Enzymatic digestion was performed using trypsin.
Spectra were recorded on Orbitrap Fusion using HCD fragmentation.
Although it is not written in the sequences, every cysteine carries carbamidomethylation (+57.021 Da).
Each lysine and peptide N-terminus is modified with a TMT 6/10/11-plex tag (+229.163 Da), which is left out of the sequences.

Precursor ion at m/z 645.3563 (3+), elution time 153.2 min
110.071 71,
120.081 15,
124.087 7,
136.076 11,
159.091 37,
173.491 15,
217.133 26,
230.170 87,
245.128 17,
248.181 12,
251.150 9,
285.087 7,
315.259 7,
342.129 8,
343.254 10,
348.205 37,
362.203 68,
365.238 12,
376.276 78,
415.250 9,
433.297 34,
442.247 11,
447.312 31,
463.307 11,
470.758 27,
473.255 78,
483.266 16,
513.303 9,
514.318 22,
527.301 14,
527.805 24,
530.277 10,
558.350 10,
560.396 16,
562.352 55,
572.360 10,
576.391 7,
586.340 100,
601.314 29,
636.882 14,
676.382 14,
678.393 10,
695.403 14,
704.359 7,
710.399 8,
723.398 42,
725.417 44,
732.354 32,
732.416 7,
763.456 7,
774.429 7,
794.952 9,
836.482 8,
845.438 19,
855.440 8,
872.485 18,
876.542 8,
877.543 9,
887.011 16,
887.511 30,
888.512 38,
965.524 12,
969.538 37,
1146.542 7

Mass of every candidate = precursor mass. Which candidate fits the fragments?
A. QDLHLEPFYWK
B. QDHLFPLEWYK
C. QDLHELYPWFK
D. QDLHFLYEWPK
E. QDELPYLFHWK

QDLHLEPFYWK, option A.

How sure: confident
Fragment annotation:
  376.276 y(1) +K
  562.352 y(2) +W
  725.417 y(3) +Y
  872.485 y(4) +F
  969.538 y(5) +P
  473.255 b(2) +QD
  586.340 b(3) +L
  723.398 b(4) +H
  362.203 b(4)++
  836.482 b(5) +L
  965.524 b(6) +E
  483.266 b(6)++
  558.350 a(3)
  695.403 a(4)
  217.133 internal PF-CO
  245.128 internal PF
  251.150 internal LH
  110.071 H immonium
  120.081 F immonium
  136.076 Y immonium
  159.091 W immonium
  230.170 tag ion
Another precursor seems to contribute: DGQAMLWDLNEGK, 3+, precursor 645.67. Ions: y(2) 433.297, b(3) 530.277, b(4) 601.314, y(4) 676.382, b(5) 732.354, b(6) 845.438, b(8) 1146.542